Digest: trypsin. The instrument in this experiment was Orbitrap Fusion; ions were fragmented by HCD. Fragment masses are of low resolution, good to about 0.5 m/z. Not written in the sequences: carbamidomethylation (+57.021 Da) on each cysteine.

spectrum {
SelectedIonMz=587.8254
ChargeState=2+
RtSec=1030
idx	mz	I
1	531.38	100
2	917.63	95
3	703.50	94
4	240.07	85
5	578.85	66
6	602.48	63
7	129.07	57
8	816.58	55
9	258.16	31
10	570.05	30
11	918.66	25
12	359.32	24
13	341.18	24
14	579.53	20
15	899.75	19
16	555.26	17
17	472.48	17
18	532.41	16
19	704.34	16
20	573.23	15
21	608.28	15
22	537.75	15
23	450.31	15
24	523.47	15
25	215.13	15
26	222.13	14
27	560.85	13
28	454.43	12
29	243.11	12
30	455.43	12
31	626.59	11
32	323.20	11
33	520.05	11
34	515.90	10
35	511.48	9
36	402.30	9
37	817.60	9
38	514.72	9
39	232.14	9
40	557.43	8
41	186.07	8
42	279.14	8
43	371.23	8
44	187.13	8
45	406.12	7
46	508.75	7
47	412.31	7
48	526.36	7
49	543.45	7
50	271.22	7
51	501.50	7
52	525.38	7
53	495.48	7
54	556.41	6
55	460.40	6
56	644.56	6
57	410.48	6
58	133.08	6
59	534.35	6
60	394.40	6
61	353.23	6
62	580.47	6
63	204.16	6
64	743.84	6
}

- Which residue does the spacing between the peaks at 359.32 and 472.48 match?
  A difference of 113.16 is observed; it matches leucine or isoleucine (L/I), residue mass 113.08.

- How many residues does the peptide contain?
  11 residues.

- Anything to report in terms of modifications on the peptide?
  Negative.

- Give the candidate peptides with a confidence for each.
  EKTLTAPTTGR (0.99)

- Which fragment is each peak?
  232.14 [y2]; 258.16 [b2]; 359.32 [b3]; 454.43 [b4-H2O]; 472.48 [b4]; 523.47 [y10 2+]; 531.38 [y5]; 532.41 [y5 M+1]; 578.85 [prec-H2O 2+]; 602.48 [y6]; 644.56 [b6]; 703.50 [y7]; 704.34 [y7 M+1]; 816.58 [y8]; 817.60 [y8 M+1]; 917.63 [y9]; 918.66 [y9 M+1]

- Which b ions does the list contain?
  b2, b3, b4 and b6.

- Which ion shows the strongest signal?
  The ion at m/z 531.38 is y5, corresponding to the last 5 residues (PTTGR), charge 1+.